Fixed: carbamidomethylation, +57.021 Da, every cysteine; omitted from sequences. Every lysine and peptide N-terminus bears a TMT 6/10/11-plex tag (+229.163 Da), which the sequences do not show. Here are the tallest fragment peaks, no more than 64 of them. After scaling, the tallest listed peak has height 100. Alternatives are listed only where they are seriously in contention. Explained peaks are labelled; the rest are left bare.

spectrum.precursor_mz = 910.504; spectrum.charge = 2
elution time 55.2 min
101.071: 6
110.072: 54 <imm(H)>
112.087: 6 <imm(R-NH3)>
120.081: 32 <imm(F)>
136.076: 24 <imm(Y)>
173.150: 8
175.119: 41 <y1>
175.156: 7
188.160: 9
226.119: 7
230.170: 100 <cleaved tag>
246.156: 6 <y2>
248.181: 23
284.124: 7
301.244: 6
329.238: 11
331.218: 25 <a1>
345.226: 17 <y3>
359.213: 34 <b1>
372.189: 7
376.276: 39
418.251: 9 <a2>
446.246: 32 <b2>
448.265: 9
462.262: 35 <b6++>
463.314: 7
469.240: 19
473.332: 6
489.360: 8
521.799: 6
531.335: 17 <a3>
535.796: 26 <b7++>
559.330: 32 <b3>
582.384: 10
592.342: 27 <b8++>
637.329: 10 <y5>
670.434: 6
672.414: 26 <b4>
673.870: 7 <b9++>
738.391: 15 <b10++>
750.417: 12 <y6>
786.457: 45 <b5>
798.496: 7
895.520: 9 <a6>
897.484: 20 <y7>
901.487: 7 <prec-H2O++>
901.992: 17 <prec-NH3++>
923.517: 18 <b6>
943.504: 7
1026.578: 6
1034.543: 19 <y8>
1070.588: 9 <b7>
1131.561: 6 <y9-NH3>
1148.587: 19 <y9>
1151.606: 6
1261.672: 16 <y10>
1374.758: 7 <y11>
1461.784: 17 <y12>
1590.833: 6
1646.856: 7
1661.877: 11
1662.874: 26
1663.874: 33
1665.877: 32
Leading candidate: ESLLNHFLYEVAR (very strong, 99%)
Mods: only the fixed ones | Molecular formula: C81[13C]4H131N20[15N]O23 | Calculated mass: 1818.9831 Da | Matched intensity: 70% | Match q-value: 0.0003 | From protein: Afamin (AFM, P43652) | Order not fixed by the main ion series: none

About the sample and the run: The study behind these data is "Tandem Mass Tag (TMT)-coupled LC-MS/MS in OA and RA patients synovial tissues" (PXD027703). The sample is from Homo sapiens. Recorded for this sample: run type: fraction series; material: synovial tissue; mixed groups: rheumatoid arthritis pools and osteoarthritis pools; extract: high pH reversed-phase peptide fraction. Digestion enzyme: trypsin. Instrument: Q Exactive, HCD.